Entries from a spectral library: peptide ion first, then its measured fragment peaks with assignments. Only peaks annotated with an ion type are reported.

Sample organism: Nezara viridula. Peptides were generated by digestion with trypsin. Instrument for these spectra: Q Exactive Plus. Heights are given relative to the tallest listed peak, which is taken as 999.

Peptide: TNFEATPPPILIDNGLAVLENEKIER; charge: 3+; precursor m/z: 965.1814
m/z=199.070 | int=13 | id=b2-NH3
m/z=216.097 | int=182 | id=b2
m/z=277.117 | int=66 | id=int FE
m/z=348.154 | int=46 | id=int FEA
m/z=363.165 | int=95 | id=b3
m/z=464.212 | int=17 | id=a4
m/z=474.197 | int=24 | id=b4-H2O
m/z=475.181 | int=27 | id=b4-NH3
m/z=492.207 | int=50 | id=b4
m/z=518.331 | int=30 | id=int PPPIL
m/z=563.245 | int=62 | id=b5
m/z=631.414 | int=59 | id=int PPPILI
m/z=646.280 | int=84 | id=b6-H2O
m/z=647.268 | int=24 | id=b6-NH3
m/z=664.296 | int=28 | id=b6
m/z=959.184 | int=54 | id=prec-H2O³⁺
m/z=1018.567 | int=47 | id=y18²⁺
m/z=1030.559 | int=57 | id=y8
m/z=1067.103 | int=252 | id=y19²⁺
m/z=1106.608 | int=18 | id=y20-H2O²⁺
m/z=1107.114 | int=46 | id=y20-NH3²⁺
m/z=1115.624 | int=999 | id=y20²⁺
m/z=1129.632 | int=21 | id=y9
m/z=1166.148 | int=81 | id=y21²⁺
m/z=1166.658 | int=173 | id=y21²⁺ isotope
m/z=1200.659 | int=62 | id=y10
m/z=1201.671 | int=72 | id=y22²⁺
m/z=1370.772 | int=21 | id=y12
m/z=1484.801 | int=65 | id=y13
m/z=1599.839 | int=58 | id=y14
m/z=1712.914 | int=27 | id=y15
m/z=2036.143 | int=20 | id=y18
Probability: 0.99

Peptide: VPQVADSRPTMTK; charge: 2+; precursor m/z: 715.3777
m/z=101.071 | int=104 | id=imm Q
m/z=129.102 | int=22 | id=y1-H2O
m/z=130.086 | int=18 | id=y1-NH3
m/z=147.113 | int=35 | id=y1
m/z=169.133 | int=116 | id=a2
m/z=197.128 | int=93 | id=b2
m/z=226.118 | int=168 | id=int PQ
m/z=248.161 | int=29 | id=y2
m/z=307.175 | int=34 | id=b3-H2O
m/z=325.187 | int=168 | id=b3
m/z=424.255 | int=98 | id=b4
m/z=511.252 | int=65 | id=int PQVAD
m/z=553.283 | int=33 | id=y10²⁺
m/z=577.298 | int=26 | id=y5
m/z=608.308 | int=36 | id=y11-H2O²⁺
m/z=608.806 | int=97 | id=y11-NH3²⁺
m/z=610.318 | int=80 | id=b6
m/z=617.314 | int=79 | id=y11²⁺
m/z=642.324 | int=27 | id=b12²⁺
m/z=656.838 | int=34 | id=y12-H2O²⁺
m/z=657.332 | int=35 | id=y12-NH3²⁺
m/z=665.842 | int=999 | id=y12²⁺
m/z=706.367 | int=96 | id=prec-H2O²⁺
m/z=820.429 | int=250 | id=y7
m/z=935.454 | int=93 | id=y8
m/z=1006.495 | int=278 | id=y9
m/z=1105.563 | int=190 | id=y10
m/z=1233.613 | int=165 | id=y11
Probability: 0.99